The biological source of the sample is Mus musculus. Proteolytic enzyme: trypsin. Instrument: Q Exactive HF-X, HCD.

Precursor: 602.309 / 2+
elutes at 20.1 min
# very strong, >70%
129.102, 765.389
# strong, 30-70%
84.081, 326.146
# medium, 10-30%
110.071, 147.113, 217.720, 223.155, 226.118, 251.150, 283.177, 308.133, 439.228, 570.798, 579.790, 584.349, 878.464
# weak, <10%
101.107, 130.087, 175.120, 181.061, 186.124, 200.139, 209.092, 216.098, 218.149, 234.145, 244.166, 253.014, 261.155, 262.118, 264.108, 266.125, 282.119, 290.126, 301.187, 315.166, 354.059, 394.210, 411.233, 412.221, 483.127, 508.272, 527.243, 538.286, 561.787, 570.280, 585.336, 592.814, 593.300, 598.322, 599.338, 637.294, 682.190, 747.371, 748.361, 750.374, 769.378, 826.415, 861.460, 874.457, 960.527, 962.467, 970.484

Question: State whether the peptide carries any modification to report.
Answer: Nope.

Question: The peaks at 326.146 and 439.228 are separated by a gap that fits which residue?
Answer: Gap 113.082: leucine or isoleucine (L/I), residue mass 113.084.

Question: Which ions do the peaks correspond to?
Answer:
y1 +K	147.113
y2 +S	234.145
y6	765.389
y7 +I	878.464
y8(2+) +H	508.272
b3 +STH	326.146
b4 +I	439.228
b8	970.484
y1-H2O	129.102
y1-NH3	130.087
y6-H2O	747.371
y6-NH3	748.361
y7-NH3	861.460
b3-H2O	308.133
a4	411.233
prec-H2O(2+)	593.300
imm(K-NH3)	84.081
imm(K)	101.107
imm(H)	110.071

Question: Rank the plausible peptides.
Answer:
1) STHIPYRDSK - firm, 99%